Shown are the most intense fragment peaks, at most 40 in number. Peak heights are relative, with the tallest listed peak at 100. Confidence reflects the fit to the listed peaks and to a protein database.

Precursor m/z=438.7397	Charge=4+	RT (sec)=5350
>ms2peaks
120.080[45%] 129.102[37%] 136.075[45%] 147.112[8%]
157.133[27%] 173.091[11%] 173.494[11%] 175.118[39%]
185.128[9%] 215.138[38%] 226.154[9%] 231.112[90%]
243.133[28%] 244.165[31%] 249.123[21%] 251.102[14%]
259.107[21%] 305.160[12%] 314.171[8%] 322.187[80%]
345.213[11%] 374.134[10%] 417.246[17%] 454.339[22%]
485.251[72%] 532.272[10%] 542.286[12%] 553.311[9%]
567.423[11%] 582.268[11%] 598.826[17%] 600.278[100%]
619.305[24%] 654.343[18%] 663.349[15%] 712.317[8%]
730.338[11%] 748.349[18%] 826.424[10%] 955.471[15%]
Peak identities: 147.112 y1 +K; 244.165 y2 +P; 345.213 y3 +T; 553.311 y5 +AH; 826.424 y7 +C[+57.0215]L; 955.471 y8 +E; 542.286 y9++ +K; 598.826 y10++ +L; 663.349 y11++ +E; 243.133 b2 +LE; 314.171 b3 +A; 129.102 y1-H2O; 226.154 y2-H2O; 654.343 y11-H2O++; 215.138 a2; 322.187 internal LAH
ID: LEALELKEC[+57.0215]LAHTPK
Estimated confidence: 0.99
PTMs: carbamidomethylation on C9
Calculated monoisotopic mass: 1750.9288 Da
Precursor mass error: +0.5 ppm
Protein match: Glutathione S-transferase omega-1 (Gsto1, O09131)
Species: Mus musculus
Neutral mass: 1750.930 Da

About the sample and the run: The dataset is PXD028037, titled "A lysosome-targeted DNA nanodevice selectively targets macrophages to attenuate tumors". Sample source (organism): Mus musculus. Cleaved with trypsin. The spectra come from Orbitrap Fusion Lumos, and fragmentation was by HCD.